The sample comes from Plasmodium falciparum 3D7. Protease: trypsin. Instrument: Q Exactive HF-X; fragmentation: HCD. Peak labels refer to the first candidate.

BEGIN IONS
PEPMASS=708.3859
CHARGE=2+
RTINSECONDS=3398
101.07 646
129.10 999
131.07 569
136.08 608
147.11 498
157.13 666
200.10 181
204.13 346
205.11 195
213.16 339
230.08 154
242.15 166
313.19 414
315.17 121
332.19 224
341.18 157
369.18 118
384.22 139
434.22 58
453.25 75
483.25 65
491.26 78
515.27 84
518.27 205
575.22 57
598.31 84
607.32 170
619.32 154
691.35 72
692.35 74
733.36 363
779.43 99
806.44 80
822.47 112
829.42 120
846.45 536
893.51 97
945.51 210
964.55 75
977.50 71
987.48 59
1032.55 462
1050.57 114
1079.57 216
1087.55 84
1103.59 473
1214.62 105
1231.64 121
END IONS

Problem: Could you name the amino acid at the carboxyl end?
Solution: K, that is, lysine.

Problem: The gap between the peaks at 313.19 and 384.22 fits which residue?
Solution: Gap of 71.03 observed, consistent with residue mass 71.04 for alanine (A).

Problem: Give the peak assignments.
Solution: 147.11 = y1 +K; 204.13 = y2 +G; 332.19 = y3 +Q; 518.27 = y4 +W; 619.32 = y5 +T; 733.36 = y6 +N; 846.45 = y7 +L; 945.51 = y8 +V; 1032.55 = y9 +S; 1103.59 = y10 +A; 1231.64 = y11 +Q; 313.19 = b3 +ALQ; 384.22 = b4 +A; 129.10 = y1-H2O; 315.17 = y3-NH3; 829.42 = y7-NH3; 1214.62 = y11-NH3; 607.32 = y11-H2O++; 453.25 = b5-H2O; 157.13 = a2; 200.10 = internal QA; 213.16 = internal VL; 242.15 = internal LQ; 101.07 = immonium Q

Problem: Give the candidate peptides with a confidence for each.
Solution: ALQASVLNTWQGK 0.99

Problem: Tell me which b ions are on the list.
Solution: b3 and b4.

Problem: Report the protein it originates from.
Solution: Fructose-bisphosphate aldolase (FBPA, Q7KQL9), residues 311 to 323.